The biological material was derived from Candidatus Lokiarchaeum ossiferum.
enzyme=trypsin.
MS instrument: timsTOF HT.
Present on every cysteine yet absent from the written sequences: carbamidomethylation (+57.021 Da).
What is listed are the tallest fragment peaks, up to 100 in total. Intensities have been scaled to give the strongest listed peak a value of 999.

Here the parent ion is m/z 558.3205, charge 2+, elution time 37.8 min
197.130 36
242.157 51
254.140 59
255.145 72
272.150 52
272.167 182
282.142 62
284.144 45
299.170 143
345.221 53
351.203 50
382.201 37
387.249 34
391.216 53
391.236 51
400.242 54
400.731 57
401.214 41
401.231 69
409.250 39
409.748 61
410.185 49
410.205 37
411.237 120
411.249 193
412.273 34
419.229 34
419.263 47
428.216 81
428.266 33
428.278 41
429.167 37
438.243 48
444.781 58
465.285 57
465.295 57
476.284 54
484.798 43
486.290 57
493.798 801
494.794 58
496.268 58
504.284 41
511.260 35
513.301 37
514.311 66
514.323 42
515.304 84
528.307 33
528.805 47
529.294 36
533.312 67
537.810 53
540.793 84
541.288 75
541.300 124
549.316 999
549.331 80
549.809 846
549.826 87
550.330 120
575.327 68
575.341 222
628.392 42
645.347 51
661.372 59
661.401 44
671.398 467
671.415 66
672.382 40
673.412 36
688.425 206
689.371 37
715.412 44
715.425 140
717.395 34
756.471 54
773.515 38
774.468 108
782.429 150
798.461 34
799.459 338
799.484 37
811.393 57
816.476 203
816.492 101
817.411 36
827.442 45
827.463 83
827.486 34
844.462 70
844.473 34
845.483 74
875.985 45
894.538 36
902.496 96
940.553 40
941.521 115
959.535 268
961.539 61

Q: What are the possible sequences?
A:
1. EGLQLFRPR	very high

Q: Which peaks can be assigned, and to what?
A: y2-NH3 = 255.145, y2 = 272.167, b3-H2O = 282.142, int GLQ = 299.170, int FRP = 401.231, b4-H2O = 410.205, y3-NH3 = 411.249, b4 = 428.216, y3 = 428.278, y7 2+ = 465.285, y8 2+ = 493.798, a5 = 513.301, int LFRP = 514.311, b5 = 541.300, prec-H2O 2+ = 549.316, prec-NH3 2+ = 549.809, y4 = 575.341, y5-NH3 = 671.398, y5 = 688.425, y6-NH3 = 799.459, y6 = 816.476, b7-NH3 = 827.442, b7 = 844.473, b8 = 941.521

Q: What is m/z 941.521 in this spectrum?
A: The peak at m/z 941.521 belongs to b8, i.e. the first 8 residues (EGLQLFRP), charge 1+.

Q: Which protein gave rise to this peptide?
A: Branched-chain-amino-acid aminotransferase (NEF87_001448, A0ABY6HNS4), residues 78 to 86.

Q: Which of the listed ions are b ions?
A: b4, b5, b7 and b8.

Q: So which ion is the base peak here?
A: Peak m/z 549.316 -> prec-H2O 2+: the whole peptide after loss of water.